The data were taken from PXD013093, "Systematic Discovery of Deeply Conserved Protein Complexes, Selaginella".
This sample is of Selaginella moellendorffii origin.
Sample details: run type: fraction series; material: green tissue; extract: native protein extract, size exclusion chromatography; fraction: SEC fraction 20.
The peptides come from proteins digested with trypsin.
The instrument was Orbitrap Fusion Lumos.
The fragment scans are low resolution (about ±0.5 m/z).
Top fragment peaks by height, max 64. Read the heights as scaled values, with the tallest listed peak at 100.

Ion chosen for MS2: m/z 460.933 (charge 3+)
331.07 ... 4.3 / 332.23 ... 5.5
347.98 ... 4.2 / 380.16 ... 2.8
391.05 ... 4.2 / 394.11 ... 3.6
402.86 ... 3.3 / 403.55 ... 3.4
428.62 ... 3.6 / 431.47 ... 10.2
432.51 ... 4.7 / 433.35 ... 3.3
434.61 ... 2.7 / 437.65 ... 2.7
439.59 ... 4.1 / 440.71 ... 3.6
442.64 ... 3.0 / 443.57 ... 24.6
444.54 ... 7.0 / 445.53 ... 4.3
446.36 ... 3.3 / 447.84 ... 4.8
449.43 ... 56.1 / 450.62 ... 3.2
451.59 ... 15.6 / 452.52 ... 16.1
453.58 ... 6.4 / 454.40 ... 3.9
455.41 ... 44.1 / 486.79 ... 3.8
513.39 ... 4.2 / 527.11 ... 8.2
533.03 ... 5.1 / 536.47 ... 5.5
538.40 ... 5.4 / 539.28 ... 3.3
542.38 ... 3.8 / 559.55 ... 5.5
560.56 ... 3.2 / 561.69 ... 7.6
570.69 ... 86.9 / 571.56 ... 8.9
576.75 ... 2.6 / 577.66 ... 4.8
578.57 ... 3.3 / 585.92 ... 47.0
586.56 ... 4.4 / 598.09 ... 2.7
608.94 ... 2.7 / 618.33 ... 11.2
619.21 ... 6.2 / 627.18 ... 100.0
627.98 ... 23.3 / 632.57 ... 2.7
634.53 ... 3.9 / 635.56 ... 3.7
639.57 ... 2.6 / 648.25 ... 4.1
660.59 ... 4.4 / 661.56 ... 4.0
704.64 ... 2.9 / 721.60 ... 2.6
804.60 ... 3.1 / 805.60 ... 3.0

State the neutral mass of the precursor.
Applying (m/z − 1.00728) × 3 yields 1379.777 Da.

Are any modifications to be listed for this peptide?
Modifications to report: none.

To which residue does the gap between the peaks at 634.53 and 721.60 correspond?
A residue mass of 87.03, that of serine (S), matches the observed gap of 87.07.

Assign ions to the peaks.
y4 at 431.47; y6 at 660.59; y10^2+ at 527.11; y11^2+ at 570.69; y12^2+ at 627.18; b6 at 634.53; b7 at 721.60; b12^2+ or y12-H2O^2+ at 618.33; p-H2O^3+ at 455.41

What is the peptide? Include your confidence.
KISFTGSTQVGKK, 99%

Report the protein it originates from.
Succinate-semialdehyde dehydrogenase (SELMODRAFT_94736, D8RJV5), residues 242 to 254; the same sequence is also encoded elsewhere (other genes: 1).

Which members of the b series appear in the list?
b6 and b7.

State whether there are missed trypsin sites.
It contains 2, located after K1 and K12.

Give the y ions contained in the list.
y4, y6, y10, y11 and y12.